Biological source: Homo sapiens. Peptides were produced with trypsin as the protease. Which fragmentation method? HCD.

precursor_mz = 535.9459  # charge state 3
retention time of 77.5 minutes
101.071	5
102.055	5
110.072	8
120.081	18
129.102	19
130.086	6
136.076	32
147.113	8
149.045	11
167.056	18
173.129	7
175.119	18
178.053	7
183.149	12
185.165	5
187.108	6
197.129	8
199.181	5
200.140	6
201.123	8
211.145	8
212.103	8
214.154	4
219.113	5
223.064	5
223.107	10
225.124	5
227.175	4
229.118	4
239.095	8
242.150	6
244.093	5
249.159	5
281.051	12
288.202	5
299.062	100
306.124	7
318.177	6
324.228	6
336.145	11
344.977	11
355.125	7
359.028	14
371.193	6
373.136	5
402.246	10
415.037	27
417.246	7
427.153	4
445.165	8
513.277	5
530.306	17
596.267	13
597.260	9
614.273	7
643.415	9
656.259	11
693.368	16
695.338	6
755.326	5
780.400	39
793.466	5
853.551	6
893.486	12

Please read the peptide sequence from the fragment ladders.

Given a precursor m/z of 535.9459 and a charge of 3+, the neutral mass equals 1604.816 Da.

y ions: C-terminus first, starting mass water plus a proton (19.018):
y1 175.119: +156.101 = R
y2 288.202: +113.083 = L/I
y3 402.246: +114.044 = N
y4 530.306: +128.060 = Q
y5 693.368: +163.062 = Y
y6 780.400: +87.032 = S
y7 893.486: +113.086 = L/I
Last y ion to whole peptide (MH+): 712.34 = a gap, left open

The b series is read from the N-terminus and starts from a proton (1.007):
b2 242.150: +241.143 = perhaps L/I + Q (order unknown)
b3 371.193: +129.043 = E
b5 614.273: +243.080 = perhaps D + Q, or E + N (order unknown)

Across the two ladders, b 614.273 to the complement of y 893.486: 99.07 = V

From these steps alone: (241.143 Da)E(243.080 Da)VLSYQNLR. L = Leu or Ile.

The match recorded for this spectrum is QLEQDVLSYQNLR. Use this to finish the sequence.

- QL: calculated 241.143, observed 241.143
- QD: calculated 243.086, observed 243.080
Its calculated mass is 1604.816 Da, and the precursor gives 1604.816.

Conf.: very strong
Peak annotations:
* 780.400 = y6
* 136.076 = Y immonium
* 175.119 = y1
* 530.306 = y4
* 693.368 = y5
* 596.267 = b5-H2O
* 893.486 = y7
* 402.246 = y3
* 355.125 = internal-EQD-H2O
* 614.273 = b5
* 242.150 = b2
* 695.338 = b6-H2O
* 371.193 = b3
* 288.202 = y2
* 373.136 = internal-EQD
* 513.277 = y4-NH3
* 101.071 = a1
* 225.124 = b2-NH3
* 102.055 = E immonium
* 214.154 = a2